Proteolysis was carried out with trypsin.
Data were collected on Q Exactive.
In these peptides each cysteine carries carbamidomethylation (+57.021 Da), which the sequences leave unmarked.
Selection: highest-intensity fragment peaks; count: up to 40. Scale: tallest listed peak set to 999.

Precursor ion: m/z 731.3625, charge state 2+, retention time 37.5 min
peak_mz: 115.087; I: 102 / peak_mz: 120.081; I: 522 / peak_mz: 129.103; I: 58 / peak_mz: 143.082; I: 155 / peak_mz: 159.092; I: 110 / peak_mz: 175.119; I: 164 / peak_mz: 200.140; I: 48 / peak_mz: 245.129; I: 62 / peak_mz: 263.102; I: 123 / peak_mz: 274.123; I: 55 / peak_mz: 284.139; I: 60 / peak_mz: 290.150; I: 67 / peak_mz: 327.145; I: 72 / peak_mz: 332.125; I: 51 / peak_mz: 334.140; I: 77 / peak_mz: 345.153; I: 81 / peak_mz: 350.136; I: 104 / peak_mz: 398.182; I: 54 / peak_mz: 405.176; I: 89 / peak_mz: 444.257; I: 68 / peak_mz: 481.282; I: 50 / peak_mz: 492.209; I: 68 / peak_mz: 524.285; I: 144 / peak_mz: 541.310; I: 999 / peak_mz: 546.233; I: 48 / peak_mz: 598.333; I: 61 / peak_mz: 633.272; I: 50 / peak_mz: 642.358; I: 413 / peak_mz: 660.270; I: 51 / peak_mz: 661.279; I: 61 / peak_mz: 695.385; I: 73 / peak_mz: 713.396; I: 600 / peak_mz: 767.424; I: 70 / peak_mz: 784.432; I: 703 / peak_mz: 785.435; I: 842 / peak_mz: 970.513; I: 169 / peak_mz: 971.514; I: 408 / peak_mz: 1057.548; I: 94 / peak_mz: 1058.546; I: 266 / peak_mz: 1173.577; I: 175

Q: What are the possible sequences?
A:
* AAFDSWAATPPATR (confidence 99%)

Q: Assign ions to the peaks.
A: {"y1": 175.119, "y4": 444.257, "y5": 541.310, "y6": 642.358, "y7": 713.396, "y8": 784.432, "y9": 970.513, "y10": 1057.548, "b2": 143.082, "b3": 290.150, "b4": 405.176, "b5": 492.209, "y5-NH3": 524.285, "y7-H2O": 695.385, "a2": 115.087, "int FD": 263.102, "int SWA-H2O": 327.145, "int FDS-H2O": 332.125, "int AFD": 334.140, "int SWA": 345.153, "int FDS": 350.136, "immonium F": 120.081, "immonium W": 159.092}